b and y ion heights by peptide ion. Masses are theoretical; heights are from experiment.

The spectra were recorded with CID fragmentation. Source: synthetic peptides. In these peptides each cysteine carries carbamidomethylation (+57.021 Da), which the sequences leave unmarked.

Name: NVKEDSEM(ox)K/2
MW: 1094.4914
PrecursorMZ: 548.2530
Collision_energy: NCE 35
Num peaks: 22
214.119 12 b2
236.132 1 b4(2+)
293.645 1 b5(2+)
294.148 30 y2
313.129 1 y5(2+)
337.161 1 b6(2+)
342.214 4 b3
377.650 1 y6(2+)
423.191 2 y3
441.697 100 y7(2+)
471.256 11 b4
475.200 32 b8(2+)
491.232 31 y8(2+)
510.223 46 y4
586.283 40 b5
625.250 22 y5
673.315 2 b6
754.292 68 y6
802.358 28 b7
882.387 85 y7
949.393 11 b8
981.456 4 y8

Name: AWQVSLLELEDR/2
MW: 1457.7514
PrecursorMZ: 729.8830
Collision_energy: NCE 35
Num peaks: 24
258.124 12 b2
290.146 15 y2
386.182 28 b3
419.188 33 y3
444.245 1 y7(2+)
485.251 28 b4
487.761 1 y8(2+)
532.273 48 y4
537.295 1 y9(2+)
572.283 13 b5
601.325 26 y10(2+)
661.315 82 y5
685.367 30 b6
694.364 3 y11(2+)
774.399 88 y6
798.451 49 b7
887.483 37 y7
927.493 36 b8
974.515 100 y8
1040.578 32 b9
1073.584 52 y9
1169.620 22 b10
1201.642 29 y10
1284.647 3 b11

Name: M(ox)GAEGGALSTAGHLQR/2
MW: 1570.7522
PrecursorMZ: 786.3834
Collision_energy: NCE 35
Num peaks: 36
276.101 6 b3
303.178 10 y2
405.144 8 b4
416.262 18 y3
435.233 1 y8(2+)
462.165 3 b5
491.775 1 y9(2+)
519.187 2 b6
527.294 3 y10(2+)
553.320 19 y4
584.315 9 y12(2+)
590.224 7 b7
610.342 49 y5
635.298 1 b14(2+)
648.836 15 y13(2+)
681.379 31 y6
684.355 12 y14(2+)
699.328 2 b15(2+)
703.308 16 b8
712.866 6 y15(2+)
782.427 4 y7
790.340 1 b9
869.459 100 y8
891.388 2 b10
962.425 7 b11
982.543 52 y9
1019.446 3 b12
1053.580 18 y10
1110.601 21 y11
1156.505 14 b13
1167.623 43 y12
1269.589 10 b14
1296.666 19 y13
1367.703 1 y14
1397.648 11 b15
1424.724 1 y15

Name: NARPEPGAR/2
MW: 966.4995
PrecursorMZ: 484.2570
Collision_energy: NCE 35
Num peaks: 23
175.119 10 y1
186.087 4 b2
220.124 1 b4(2+)
246.156 1 y2
265.140 1 y5(2+)
303.178 1 y3
313.666 5 y6(2+)
333.172 1 b6(2+)
342.188 16 b3
361.683 3 b7(2+)
391.717 6 y7(2+)
397.201 3 b8(2+)
400.230 100 y4
427.236 5 y8(2+)
439.241 7 b4
529.273 2 y5
568.284 90 b5
626.326 50 y6
665.337 2 b6
722.358 6 b7
782.427 1 y7
793.395 19 b8
853.464 1 y8

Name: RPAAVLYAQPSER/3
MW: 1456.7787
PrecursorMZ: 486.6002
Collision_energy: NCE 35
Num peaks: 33
175.119 8 y1
196.100 1 y3(2+)
244.627 20 y4(2+)
248.156 1 b5(2+)
254.161 1 b2
304.162 2 y2
304.698 8 b6(2+)
308.656 4 y5(2+)
325.198 1 b3
344.175 9 y6(2+)
386.229 43 b7(2+)
391.194 6 y3
396.235 2 b4
421.748 100 b8(2+)
425.706 17 y7(2+)
482.248 1 y8(2+)
488.246 1 y4
495.304 11 b5
531.783 1 y9(2+)
534.303 3 b10(2+)
577.819 1 b11(2+)
602.820 1 y11(2+)
608.388 29 b6
616.305 31 y5
642.341 2 b12(2+)
651.346 1 y12(2+)
687.342 17 y6
771.451 24 b7
842.488 5 b8
850.405 6 y7
963.489 1 y8
970.547 6 b9
1062.558 1 y9

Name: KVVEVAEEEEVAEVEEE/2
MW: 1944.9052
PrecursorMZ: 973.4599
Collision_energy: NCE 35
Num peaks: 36
277.103 2 y2
327.239 2 b3
406.146 10 y3
456.282 6 b4
505.214 17 y4
507.261 1 b9(2+)
555.350 18 b5
621.317 3 b11(2+)
626.387 13 b6
634.257 15 y5
656.835 6 b12(2+)
705.294 32 y6
721.357 23 b13(2+)
755.430 25 b7
770.891 20 b14(2+)
804.362 15 y7
835.412 30 b15(2+)
884.472 35 b8
899.933 37 b16(2+)
933.405 21 y8
1013.515 24 b9
1062.447 13 y9
1142.558 25 b10
1191.490 12 y10
1241.626 100 b11
1312.663 53 b12
1320.532 10 y11
1391.570 12 y12
1441.706 57 b13
1490.638 3 y13
1540.774 73 b14
1619.681 5 y14
1669.817 26 b15
1718.749 1 y15
1798.859 1 b16
1817.818 1 y16

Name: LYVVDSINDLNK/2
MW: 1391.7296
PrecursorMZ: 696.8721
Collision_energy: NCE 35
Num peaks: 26
261.156 6 y2
277.155 43 b2
358.701 1 y6(2+)
374.240 4 y3
376.223 38 b3
402.217 1 y7(2+)
459.730 1 y8(2+)
475.292 16 b4
489.267 10 y4
509.264 1 y9(2+)
558.798 13 y10(2+)
590.318 18 b5
603.310 36 y5
640.330 4 y11(2+)
677.350 8 b6
716.394 16 y6
790.435 11 b7
803.426 38 y7
904.477 6 b8
918.453 100 y8
1017.521 88 y9
1019.504 7 b9
1116.589 82 y10
1132.589 8 b10
1246.631 6 b11
1279.653 2 y11

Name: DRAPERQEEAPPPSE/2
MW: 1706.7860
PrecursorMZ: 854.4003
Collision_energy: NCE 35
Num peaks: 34
272.135 1 b2
332.145 4 y3
343.172 1 b3
427.217 1 b7(2+)
429.198 16 y4
440.225 1 b4
491.739 1 b8(2+)
526.251 23 y5
556.260 3 b9(2+)
569.268 5 b5
570.270 2 y10(2+)
591.779 1 b10(2+)
597.288 4 y6
634.791 1 y11(2+)
640.305 2 b11(2+)
683.318 2 y12(2+)
688.831 1 b12(2+)
725.369 2 b6
726.330 1 y7
737.358 2 b13(2+)
780.874 12 b14(2+)
796.887 100 y14(2+)
855.373 1 y8
982.470 3 b8
983.432 2 y9
1111.513 4 b9
1139.533 7 y10
1182.550 7 b10
1268.575 1 y11
1279.603 1 b11
1365.628 3 y12
1376.655 1 b12
1436.665 3 y13
1560.740 1 b14

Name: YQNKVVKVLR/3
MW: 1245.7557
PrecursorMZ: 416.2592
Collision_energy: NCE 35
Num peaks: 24
175.119 27 y1
194.139 2 y3(2+)
258.187 14 y4(2+)
267.637 1 b4(2+)
288.203 20 y2
292.129 57 b2
307.721 11 y5(2+)
317.171 8 b5(2+)
357.255 13 y6(2+)
366.706 3 b6(2+)
387.271 100 y3
421.303 12 y7(2+)
430.753 4 b7(2+)
480.287 9 b8(2+)
515.366 61 y4
534.267 73 b4
536.829 3 b9(2+)
542.353 64 y9(2+)
614.435 29 y5
633.336 16 b5
713.503 14 y6
732.404 15 b6
841.598 1 y7
959.567 1 b8

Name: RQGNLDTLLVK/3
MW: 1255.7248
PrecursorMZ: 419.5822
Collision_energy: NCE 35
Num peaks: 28
143.087 2 b2(2+)
147.113 23 y1
180.136 2 y3(2+)
228.619 15 b4(2+)
246.181 17 y2
285.161 53 b5(2+)
285.167 53 b2
287.202 13 y5(2+)
342.188 12 b3
342.675 67 b6(2+)
344.716 15 y6(2+)
359.265 26 y3
393.199 13 b7(2+)
401.258 100 y7(2+)
449.741 12 b8(2+)
456.231 59 b4
458.279 9 y8(2+)
472.349 17 y4
486.790 8 y9(2+)
506.283 25 b9(2+)
550.819 5 y10(2+)
555.817 31 b10(2+)
569.315 17 b5
573.397 61 y5
684.342 6 b6
688.424 58 y6
785.390 2 b7
801.508 4 y7

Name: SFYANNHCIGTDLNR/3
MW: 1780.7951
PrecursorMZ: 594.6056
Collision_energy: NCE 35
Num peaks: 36
175.119 1 y1
235.108 8 b2
259.140 1 y4(2+)
289.162 1 y2
338.175 1 y6(2+)
394.717 1 y7(2+)
398.171 4 b3
402.246 2 y3
417.680 1 b7(2+)
469.208 2 b4
474.732 1 y8(2+)
497.695 1 b8(2+)
517.273 7 y4
543.261 2 y9(2+)
554.237 6 b9(2+)
583.251 14 b5
600.283 1 y10(2+)
618.321 2 y5
633.272 1 b11(2+)
657.304 11 y11(2+)
675.342 11 y6
690.786 2 b12(2+)
692.823 22 y12(2+)
697.294 1 b6
774.355 100 y13(2+)
788.426 1 y7
834.353 1 b7
847.889 1 y14(2+)
948.457 1 y8
994.384 1 b8
1085.516 1 y9
1107.468 1 b9
1164.489 1 b10
1199.559 1 y10
1265.537 1 b11
1313.602 1 y11